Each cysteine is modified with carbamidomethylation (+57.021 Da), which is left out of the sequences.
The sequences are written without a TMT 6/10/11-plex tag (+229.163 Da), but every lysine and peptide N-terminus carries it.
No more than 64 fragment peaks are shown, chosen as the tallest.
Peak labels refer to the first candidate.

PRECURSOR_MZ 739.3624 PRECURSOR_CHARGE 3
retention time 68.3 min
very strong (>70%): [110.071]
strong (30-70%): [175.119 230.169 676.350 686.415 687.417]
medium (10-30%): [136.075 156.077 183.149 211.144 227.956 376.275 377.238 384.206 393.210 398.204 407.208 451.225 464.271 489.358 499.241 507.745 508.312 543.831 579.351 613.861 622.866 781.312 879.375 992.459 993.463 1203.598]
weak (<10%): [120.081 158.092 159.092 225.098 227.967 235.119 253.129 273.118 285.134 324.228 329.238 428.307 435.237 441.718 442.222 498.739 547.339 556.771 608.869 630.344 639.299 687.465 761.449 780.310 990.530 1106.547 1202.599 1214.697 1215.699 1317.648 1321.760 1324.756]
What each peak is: 110.071 Imm-H | 120.081 Imm-F | 158.092 y1-NH3 | 159.092 Imm-W | 175.119 y1 | 230.169 cleaved tag | 273.118 y2-NH3 | 324.228 PII internal | 377.238 b1 | 398.204 b5-H2O(2+) | 407.208 b5(2+) | 441.718 b6-H2O(2+) | 442.222 b6-H2O(2+) 13C | 464.271 b2 | 498.739 b7-H2O(2+) | 507.745 b7(2+) | 676.350 b4 | 780.310 y6 | 879.375 y7 | 992.459 y8 | 1202.599 y10
Leading candidate: FSPN[+0.9840]HSNPIIVSCGWDR
Confidence: confident
PTMs: deamidation on N4; Precursor error: -1.3 ppm; Bond coverage: 9 of 16; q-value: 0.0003; Precursor neutral mass: 2215.065 Da; Order not fixed by the main ion series: P3-N4, S6-N7, P8-I9, S12-D16

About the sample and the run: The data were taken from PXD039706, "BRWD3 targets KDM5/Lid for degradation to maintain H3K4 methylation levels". Species sampled: Drosophila melanogaster. The digesting enzyme was trypsin. Tandem mass spectra were obtained on Orbitrap Fusion by means of HCD fragmentation.